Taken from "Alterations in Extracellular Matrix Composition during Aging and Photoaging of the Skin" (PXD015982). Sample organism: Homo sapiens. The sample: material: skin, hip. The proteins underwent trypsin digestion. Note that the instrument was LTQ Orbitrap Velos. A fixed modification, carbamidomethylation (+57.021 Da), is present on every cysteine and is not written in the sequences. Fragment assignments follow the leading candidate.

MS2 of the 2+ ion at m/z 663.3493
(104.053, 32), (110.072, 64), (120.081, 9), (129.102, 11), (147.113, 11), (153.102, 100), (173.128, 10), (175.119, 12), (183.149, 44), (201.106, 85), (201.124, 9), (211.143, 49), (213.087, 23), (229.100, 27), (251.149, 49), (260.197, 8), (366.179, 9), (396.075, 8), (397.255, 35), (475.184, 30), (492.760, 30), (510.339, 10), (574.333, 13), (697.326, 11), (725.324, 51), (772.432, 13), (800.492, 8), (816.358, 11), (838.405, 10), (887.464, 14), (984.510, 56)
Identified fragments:
| m/z | ion |
|---|---|
| 147.113 | y1 |
| 260.197 | y2 |
| 397.255 | y3 |
| 510.339 | y4 |
| 772.432 | y6 |
| 887.464 | y7 |
| 984.510 | y8 |
| 492.760 | y8^2+ |
| 211.143 | b2 |
| 816.358 | b7 |
| 129.102 | y1-H2O |
| 183.149 | a2 |
| 201.106 | int. PM-CO |
| 213.087 | int. PD |
| 229.100 | int. PM |
| 251.149 | int. LH |
| 366.179 | int. DLH |
| 475.184 | int. PDFD |
| 725.324 | int. PDFDLH |
| 104.053 | imm M |
| 110.072 | imm H |
| 120.081 | imm F |
Peptide: IPMPDFDLHLK [secure]
Calculated monoisotopic mass: 1324.6849 Da | Error: -0.7 ppm | Backbone bonds with an ion: 8 of 10 | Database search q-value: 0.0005 | Protein match: Neuroblast differentiation-associated protein AHNAK (AHNAK, Q09666) | Protein positions: 2963-2973 | Measured neutral mass: 1324.684 Da